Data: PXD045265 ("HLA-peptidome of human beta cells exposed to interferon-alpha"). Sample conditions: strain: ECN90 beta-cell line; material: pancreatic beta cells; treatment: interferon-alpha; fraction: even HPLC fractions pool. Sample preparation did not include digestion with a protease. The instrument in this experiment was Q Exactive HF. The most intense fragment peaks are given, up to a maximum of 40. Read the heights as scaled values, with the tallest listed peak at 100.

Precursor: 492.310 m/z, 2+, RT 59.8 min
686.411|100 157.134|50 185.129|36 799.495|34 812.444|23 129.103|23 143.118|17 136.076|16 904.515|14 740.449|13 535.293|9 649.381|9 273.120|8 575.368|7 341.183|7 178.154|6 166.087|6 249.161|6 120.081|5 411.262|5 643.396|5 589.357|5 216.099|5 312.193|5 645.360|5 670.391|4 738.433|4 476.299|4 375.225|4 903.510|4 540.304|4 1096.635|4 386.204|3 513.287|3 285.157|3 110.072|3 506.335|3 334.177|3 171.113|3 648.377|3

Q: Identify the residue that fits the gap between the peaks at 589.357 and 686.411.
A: The residue matching the gap of 97.054 is proline (P), residue mass 97.053.

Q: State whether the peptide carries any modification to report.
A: No modifications to list.

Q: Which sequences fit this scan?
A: ALLPTIVEK
Estimated probability: 0.99
Other possibilities: none close

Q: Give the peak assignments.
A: 129.103 y1-H2O; 157.134 a2; 185.129 b2; 312.193 int LPT; 375.225 y3; 411.262 int PTIV; 540.304 int PTIVE; 589.357 y5; 686.411 y6; 799.495 y7

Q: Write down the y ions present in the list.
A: y3, y5, y6 and y7.

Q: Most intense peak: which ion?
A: m/z 686.411 is y6: the last 6 residues (PTIVEK), charge 1+.